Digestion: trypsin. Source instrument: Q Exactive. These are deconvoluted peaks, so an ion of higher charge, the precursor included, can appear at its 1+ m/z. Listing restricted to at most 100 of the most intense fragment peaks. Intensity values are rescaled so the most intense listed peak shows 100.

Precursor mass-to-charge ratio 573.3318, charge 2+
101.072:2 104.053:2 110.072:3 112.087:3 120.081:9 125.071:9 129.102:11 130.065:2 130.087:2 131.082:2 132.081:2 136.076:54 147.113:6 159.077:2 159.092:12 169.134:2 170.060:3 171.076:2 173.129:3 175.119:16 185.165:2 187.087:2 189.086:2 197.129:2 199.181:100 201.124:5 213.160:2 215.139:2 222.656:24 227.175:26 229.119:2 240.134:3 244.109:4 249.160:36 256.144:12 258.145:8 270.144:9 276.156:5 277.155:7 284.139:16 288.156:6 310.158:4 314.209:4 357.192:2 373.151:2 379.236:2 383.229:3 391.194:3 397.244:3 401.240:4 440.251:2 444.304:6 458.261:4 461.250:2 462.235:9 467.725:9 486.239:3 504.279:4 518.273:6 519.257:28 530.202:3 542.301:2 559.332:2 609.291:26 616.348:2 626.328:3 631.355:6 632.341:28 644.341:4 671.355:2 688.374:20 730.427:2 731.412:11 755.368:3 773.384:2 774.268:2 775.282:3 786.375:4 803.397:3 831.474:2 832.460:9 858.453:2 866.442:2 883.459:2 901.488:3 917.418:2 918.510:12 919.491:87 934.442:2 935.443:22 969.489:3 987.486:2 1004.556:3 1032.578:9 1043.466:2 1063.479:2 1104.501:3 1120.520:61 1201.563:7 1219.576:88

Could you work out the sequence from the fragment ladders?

A precursor at m/z 573.3318 with charge 2+ means a neutral mass of 1144.649 Da.

y-ion ladder, read starting at the C-terminus, from H2O plus a proton (19.018):
y1 147.113: +128.095 = K
y2 276.156: +129.043 = tentatively E
y3 462.235: +186.079 = W
y4 519.257: +57.022 = G
y5 632.341: +113.084 = L/I
y6 731.412: +99.071 = V
y7 832.460: +101.048 = T
y8 919.491: +87.031 = S
y9 1032.578: +113.087 = L/I
From: last y ion; to: whole peptide (MH+); difference: 113.08 = L/I

b series, N-terminal residue first, counted from a proton (1.007):
b2 227.175: +226.168 = tentatively L/I + L/I
b3 314.209: +87.034 = S

From these steps alone: LLSTVLGW<gap 129.043>K. I and L are not distinguished.

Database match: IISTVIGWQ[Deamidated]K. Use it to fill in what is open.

The gap of 129.043 is Q[Deamidated], calculated 129.043.
Whole peptide: calculated 1144.649 Da, measured 1144.649.

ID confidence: near certain, 99%
Peak assignments:
- 129.10: y1-H2O
- 130.09: y1-NH3
- 147.11: y1
- 159.09: W immonium
- 199.18: a2
- 227.18: b2
- 258.15: y2-H2O
- 270.14: int(STV-H2O)
- 276.16: y2
- 288.16: int(STV)
- 314.21: b3
- 357.19: int(IGW)
- 373.15: int(GWQ[Deamidated])
- 397.24: b4-H2O
- 401.24: int(ISTV)
- 462.24: y3
- 486.24: int(IGWQ[Deamidated])
- 519.26: y4
- 632.34: y5
- 731.41: y6
- 832.46: y7
- 901.49: y8-H2O
- 919.49: y8
- 1032.58: y9